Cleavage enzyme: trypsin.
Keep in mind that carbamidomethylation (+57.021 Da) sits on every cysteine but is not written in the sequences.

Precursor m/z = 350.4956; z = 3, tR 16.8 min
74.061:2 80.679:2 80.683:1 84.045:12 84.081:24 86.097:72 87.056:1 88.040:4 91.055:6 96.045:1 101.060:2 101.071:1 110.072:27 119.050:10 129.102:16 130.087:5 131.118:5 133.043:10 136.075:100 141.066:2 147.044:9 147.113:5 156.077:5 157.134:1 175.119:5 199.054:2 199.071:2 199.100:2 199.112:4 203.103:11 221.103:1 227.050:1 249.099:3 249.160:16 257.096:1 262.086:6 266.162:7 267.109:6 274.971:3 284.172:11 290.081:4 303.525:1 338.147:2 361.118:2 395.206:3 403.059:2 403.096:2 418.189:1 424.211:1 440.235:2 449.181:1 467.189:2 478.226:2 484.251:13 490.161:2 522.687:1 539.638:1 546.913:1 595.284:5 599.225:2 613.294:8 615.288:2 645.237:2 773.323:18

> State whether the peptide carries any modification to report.
No, none to report.

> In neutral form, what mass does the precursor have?
It comes to 1048.465 Da, via (m/z − 1.00728) × 3.

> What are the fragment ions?
74.06 is y(1) 2+; 84.05 is immonium E-H2O; 84.08 is immonium K-NH3; 86.10 is immonium L/I; 110.07 is immonium H; 129.10 is y(1)-H2O; 130.09 is y(1)-NH3; 133.04 is immonium C(cam); 136.08 is immonium Y; 147.11 is y(1); 249.10 is int. EH-H2O; 249.16 is a(2); 262.09 is int. CE-CO; 266.16 is y(2)-H2O; 267.11 is int. EH; 284.17 is y(2); 290.08 is int. CE; 338.15 is int. AEH; 361.12 is int. CEA; 395.21 is y(3)-H2O; 467.19 is int. EAEH; 484.25 is y(4); 490.16 is int. CEAE; 595.28 is y(5)-H2O; 613.29 is y(5); 773.32 is y(6)

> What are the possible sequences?
YICEAEHK
Match probability: 0.99